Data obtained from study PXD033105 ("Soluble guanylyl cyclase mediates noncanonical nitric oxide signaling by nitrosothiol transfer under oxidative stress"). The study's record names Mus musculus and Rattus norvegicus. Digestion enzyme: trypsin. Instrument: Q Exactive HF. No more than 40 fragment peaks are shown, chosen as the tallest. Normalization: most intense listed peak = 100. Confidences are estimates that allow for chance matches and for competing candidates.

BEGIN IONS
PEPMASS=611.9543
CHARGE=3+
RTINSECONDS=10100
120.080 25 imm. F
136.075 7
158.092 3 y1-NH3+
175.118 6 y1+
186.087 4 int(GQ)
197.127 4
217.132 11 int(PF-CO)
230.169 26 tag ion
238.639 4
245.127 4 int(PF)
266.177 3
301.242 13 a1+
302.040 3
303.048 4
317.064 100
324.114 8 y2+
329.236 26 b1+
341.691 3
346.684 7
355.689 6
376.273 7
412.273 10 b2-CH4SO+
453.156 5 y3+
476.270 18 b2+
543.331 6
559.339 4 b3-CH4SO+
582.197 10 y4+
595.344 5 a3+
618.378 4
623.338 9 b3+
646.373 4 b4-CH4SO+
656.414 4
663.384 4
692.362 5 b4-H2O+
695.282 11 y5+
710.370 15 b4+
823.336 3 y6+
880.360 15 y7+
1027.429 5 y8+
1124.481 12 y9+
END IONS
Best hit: [+229.1629]-VM[+15.9949]FSPFGQIEEC[+45.9877]R (99%)
PTMs: a TMT 6/10/11-plex tag on the N-terminus, oxidation on M2 and methylthio (MMTS) blocking on C12
Calculated monoisotopic mass: 1832.8462 Da
Precursor mass error: -2.8 ppm
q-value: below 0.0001
Measured neutral mass: 1832.841 Da